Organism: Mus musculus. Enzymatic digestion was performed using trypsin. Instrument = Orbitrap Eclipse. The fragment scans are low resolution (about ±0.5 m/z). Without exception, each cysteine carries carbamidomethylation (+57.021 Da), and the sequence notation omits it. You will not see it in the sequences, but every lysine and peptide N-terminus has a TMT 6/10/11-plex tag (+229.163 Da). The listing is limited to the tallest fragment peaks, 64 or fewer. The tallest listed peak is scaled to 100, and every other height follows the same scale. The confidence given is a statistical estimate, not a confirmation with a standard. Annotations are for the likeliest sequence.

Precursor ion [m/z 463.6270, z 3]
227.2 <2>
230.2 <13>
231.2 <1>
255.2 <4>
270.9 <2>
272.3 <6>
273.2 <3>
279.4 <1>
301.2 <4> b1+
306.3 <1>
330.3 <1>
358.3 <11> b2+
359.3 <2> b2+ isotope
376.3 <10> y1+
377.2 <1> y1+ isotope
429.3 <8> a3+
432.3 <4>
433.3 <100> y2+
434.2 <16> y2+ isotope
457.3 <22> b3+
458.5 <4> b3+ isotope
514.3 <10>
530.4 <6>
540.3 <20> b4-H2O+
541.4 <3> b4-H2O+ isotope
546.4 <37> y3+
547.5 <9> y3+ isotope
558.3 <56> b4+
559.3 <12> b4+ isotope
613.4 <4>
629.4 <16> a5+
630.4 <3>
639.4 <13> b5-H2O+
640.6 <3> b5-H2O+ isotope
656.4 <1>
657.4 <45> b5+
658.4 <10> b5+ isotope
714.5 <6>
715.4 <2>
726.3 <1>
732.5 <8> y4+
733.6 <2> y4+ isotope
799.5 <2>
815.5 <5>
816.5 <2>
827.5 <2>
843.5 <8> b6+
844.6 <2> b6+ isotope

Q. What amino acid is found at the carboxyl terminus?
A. Lysine [K].

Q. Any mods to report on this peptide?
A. No, none.

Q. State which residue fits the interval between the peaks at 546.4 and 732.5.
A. The match is tryptophan (W): gap 186.1, residue mass 186.1.

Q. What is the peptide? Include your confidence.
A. AGVTVWLGK [high]